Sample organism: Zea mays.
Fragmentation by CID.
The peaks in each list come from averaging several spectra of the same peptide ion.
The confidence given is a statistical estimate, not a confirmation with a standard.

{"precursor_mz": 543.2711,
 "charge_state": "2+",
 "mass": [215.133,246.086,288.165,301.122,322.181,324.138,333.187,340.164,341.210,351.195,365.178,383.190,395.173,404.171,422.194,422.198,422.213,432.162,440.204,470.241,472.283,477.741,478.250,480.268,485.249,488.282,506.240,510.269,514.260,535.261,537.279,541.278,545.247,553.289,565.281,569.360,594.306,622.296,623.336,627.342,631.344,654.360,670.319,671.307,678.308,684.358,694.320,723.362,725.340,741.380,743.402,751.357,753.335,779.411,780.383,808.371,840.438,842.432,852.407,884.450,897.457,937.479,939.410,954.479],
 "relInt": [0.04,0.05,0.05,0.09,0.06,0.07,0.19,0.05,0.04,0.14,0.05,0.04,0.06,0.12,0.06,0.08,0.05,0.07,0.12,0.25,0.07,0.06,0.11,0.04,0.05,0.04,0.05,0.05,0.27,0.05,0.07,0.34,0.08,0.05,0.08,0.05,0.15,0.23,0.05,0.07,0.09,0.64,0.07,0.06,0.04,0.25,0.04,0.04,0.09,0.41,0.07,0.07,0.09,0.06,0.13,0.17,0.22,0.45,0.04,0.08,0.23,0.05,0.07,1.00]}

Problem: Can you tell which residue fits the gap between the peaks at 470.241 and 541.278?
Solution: The separation is 71.037, consistent with alanine (A) at residue mass 71.037.

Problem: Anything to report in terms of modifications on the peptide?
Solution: Negative.

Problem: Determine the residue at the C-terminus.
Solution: Lysine, K.

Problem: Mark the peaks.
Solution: 333.187 y2 +WK, 470.241 y3 +H, 541.278 y4 +A, 654.360 y5 +L, 840.438 y6 +W, 897.457 y7 +G, 954.479 y8 +G, 477.741 y8^2, 246.086 b3 +MGG, 432.162 b4 +W, 545.247 b5 +L, 753.335 b7 +AH, 939.410 b8 +W, 404.171 a4, 725.340 a7, 301.122 int(GGW), 322.181 int(LAH), 324.138 int(HW), 395.173 int(AHW)

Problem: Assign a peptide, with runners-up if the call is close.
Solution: MGGWLAHWK
ID confidence: 0.99

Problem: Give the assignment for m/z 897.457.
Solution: That's y7 at m/z 897.457, in other words the last 7 residues (GWLAHWK), charge 1+.

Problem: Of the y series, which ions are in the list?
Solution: y2, y3, y4, y5, y6, y7 and y8.